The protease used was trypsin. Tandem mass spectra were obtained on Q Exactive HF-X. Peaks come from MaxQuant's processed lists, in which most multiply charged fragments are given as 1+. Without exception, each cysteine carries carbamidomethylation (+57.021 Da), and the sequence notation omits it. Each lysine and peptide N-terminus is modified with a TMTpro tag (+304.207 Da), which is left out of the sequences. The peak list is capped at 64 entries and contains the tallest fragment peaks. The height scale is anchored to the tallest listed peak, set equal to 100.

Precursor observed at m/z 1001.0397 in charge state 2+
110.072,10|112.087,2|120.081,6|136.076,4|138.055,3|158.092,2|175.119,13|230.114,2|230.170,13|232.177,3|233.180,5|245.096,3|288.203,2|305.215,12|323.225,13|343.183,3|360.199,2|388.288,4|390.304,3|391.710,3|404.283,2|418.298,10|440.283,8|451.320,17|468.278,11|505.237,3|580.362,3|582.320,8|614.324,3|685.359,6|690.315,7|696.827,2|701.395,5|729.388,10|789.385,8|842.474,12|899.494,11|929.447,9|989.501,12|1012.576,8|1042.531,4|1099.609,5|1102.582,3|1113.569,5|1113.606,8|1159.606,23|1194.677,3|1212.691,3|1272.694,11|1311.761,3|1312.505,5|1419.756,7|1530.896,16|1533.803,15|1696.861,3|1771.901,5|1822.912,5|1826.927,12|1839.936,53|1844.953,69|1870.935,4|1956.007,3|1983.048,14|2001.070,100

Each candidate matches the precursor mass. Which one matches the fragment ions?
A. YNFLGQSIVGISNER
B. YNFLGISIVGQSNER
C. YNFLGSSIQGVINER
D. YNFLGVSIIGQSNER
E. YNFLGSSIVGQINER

YNFLGISIVGQSNER (B). Matched b and y ion counts: 13 for A, 19 for B, 12 for C, 15 for D and 12 for E.

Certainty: 99%
What each peak is:
- immonium R-NH3, 112.087
- immonium F, 120.081
- immonium Y, 136.076
- y1-NH3, 158.092
- y1, 175.119
- tag ion, 305.215
- a1, 440.283
- b1, 468.278
- y4, 505.237
- b2, 582.320
- y6, 690.315
- a3, 701.395
- b3, 729.388
- y7, 789.385
- b4, 842.474
- b5, 899.494
- y9, 989.501
- b6, 1012.576
- b7, 1099.609
- y10, 1102.582
- y11, 1159.606
- b8-H2O, 1194.677
- b8, 1212.691
- y12, 1272.694
- b9, 1311.761
- y13, 1419.756
- y14, 1533.803
- p, 2001.070